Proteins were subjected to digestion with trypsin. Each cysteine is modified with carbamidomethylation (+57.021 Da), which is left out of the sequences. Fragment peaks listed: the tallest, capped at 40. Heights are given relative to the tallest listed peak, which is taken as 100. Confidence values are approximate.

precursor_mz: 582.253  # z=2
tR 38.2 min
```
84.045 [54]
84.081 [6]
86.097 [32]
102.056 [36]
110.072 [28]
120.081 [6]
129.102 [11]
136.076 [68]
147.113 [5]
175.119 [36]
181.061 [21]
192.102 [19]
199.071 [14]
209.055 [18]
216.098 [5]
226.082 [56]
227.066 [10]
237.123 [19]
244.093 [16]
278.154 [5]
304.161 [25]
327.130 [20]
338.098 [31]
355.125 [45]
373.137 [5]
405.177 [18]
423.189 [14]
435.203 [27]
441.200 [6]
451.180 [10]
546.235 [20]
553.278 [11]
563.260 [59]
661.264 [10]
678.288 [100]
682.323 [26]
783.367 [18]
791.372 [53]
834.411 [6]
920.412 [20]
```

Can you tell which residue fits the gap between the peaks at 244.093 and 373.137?
Gap 129.044: glutamate (E), residue mass 129.043.

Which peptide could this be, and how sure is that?
ENELDQMER - 99%

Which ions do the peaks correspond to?
  678.288 y5
  563.260 y4
  226.082 b2-H2O
  84.045 Imm-E-H2O
  791.372 y6
  355.125 b3-H2O
  102.056 a1
  175.119 y1
  86.097 Imm-L/I
  435.203 y3
  304.161 y2
  546.235 y4-NH3
  920.412 y7
  244.093 b2
  227.066 b2-NH3
  661.264 y5-NH3
  373.137 b3
  216.098 a2

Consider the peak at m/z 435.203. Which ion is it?
The peak at m/z 435.203 comes from y3, that is, the last 3 residues (MER), charge 1+.